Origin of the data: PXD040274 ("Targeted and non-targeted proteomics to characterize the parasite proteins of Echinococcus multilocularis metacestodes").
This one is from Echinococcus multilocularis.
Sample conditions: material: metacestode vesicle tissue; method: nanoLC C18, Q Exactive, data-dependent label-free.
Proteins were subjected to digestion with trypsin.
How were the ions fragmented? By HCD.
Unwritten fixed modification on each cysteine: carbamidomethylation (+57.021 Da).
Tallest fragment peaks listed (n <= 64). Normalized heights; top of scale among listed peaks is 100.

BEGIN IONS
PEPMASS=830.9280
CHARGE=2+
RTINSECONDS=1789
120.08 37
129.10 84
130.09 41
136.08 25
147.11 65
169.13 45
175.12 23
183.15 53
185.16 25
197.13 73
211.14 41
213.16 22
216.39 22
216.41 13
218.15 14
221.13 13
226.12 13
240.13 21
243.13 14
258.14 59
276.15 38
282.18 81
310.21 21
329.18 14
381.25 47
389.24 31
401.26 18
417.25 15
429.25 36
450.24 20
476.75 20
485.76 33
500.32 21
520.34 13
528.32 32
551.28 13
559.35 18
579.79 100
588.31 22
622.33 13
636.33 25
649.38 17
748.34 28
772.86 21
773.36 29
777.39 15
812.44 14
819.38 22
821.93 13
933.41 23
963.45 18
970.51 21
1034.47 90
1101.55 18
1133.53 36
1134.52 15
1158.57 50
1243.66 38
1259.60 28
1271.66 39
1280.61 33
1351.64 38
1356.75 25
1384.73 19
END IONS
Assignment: VPIAFVTNACGNAQAK
Certainty: 99%
PTMs: only the fixed ones | Formula: C72H117N21O22S | Theoretical neutral mass: 1659.8403 Da | Precursor mass error: +0.7 ppm | Bond coverage: 12 of 15 | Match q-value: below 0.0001 | Taxon: Echinococcus multilocularis | Neutral mass: 1659.841 Da
Annotated peaks: 120.08 immonium F; 129.10 y1-H2O+; 130.09 y1-NH3+; 147.11 y1+; 169.13 a2+; 197.13 b2+; 218.15 y2+; 282.18 internal-PIA; 310.21 b3+; 329.18 y3-NH3+; 381.25 b4+; 417.25 y4+; 429.25 internal-PIAF; 500.32 a5+; 528.32 b5+; 588.31 y6+; 748.34 y7+; 819.38 y8+; 933.41 y9+; 1034.47 y10+; 1133.53 y11+; 1280.61 y12+; 1351.64 y13+